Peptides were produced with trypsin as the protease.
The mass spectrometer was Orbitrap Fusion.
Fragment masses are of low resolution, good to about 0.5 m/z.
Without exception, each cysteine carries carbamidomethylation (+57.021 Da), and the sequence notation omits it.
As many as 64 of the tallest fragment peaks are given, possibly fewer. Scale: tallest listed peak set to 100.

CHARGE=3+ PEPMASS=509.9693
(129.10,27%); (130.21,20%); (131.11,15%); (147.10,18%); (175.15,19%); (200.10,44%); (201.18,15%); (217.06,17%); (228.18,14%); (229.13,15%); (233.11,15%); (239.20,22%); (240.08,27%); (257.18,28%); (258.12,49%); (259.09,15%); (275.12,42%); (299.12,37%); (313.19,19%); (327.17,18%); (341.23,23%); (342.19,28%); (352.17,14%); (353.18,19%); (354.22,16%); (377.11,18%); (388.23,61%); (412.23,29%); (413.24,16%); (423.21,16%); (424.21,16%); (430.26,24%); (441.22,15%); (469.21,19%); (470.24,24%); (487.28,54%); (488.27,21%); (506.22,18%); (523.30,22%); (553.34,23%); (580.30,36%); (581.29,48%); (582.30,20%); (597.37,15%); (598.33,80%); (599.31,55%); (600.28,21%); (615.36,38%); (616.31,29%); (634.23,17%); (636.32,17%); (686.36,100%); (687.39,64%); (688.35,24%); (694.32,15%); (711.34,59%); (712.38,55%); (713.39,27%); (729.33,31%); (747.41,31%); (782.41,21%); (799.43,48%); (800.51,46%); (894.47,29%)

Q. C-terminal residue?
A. Lysine (K)

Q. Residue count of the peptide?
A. A total of 13 residues.

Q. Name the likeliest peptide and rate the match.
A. QKVELMLAQVLQK - 0.99

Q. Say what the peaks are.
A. 129.10 [y1-H2O or b2 2+] | 147.10 [y1] | 229.13 [a2] | 240.08 [b2-NH3] | 257.18 [b2 or y2-H2O] | 275.12 [y2] | 388.23 [y3] | 470.24 [y4-NH3] | 487.28 [y4] | 488.27 [y4 isotope] | 580.30 [b5-H2O] | 581.29 [b5-NH3] | 582.30 [b5-NH3 isotope] | 597.37 [y5-H2O] | 598.33 [b5] | 615.36 [y5] | 636.32 [y11 2+] | 686.36 [y6] | 729.33 [b6] | 782.41 [y7-NH3] | 799.43 [y7]

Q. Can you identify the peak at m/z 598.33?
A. The signal at m/z 598.33 is annotated b5: the first 5 residues (QKVEL), charge 1+.